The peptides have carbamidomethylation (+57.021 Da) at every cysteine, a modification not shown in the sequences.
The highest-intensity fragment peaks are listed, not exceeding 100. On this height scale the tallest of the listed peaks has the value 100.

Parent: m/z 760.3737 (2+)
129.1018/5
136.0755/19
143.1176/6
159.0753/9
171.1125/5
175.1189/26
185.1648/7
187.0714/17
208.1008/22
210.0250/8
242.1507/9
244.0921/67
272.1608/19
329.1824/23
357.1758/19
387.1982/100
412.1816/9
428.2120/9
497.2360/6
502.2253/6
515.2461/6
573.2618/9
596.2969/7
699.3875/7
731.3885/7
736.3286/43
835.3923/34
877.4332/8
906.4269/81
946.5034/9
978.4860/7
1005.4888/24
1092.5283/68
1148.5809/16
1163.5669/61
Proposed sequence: DAGLASVAVYADPDR 99%
Calculated mass: 1518.7314 Da | Matched intensity: 86% | Cleavages seen: 12 of 14 | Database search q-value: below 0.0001 | Species: Amycolatopsis mediterranei | Measured neutral mass: 1518.733 Da | Stretches of unproven order: D1-A2, P13-D14
Ions assigned:
387.1982  y(3)
906.4269  y(8)
1092.5283  y(10)
244.0921  b(3)
1163.5669  y(11)
736.3286  y(6)
835.3923  y(7)
175.1189  y(1)
1005.4888  y(9)
329.1824  a(4)
272.1608  int LAS
357.1758  b(4)
136.0755  immonium Y
187.0714  b(2)
428.2120  b(5)
573.2618  y(5)
242.1507  int AGL
159.0753  a(2)
596.2969  b(7)-H2O
143.1176  int GL-CO
502.2253  y(4)
497.2360  b(6)-H2O
515.2461  b(6)
171.1125  int GL

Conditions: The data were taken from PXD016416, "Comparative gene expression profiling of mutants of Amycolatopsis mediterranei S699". Biological source: Amycolatopsis mediterranei S699. Sample details: material: cells. Digestion enzyme: trypsin. Data were collected on Q Exactive.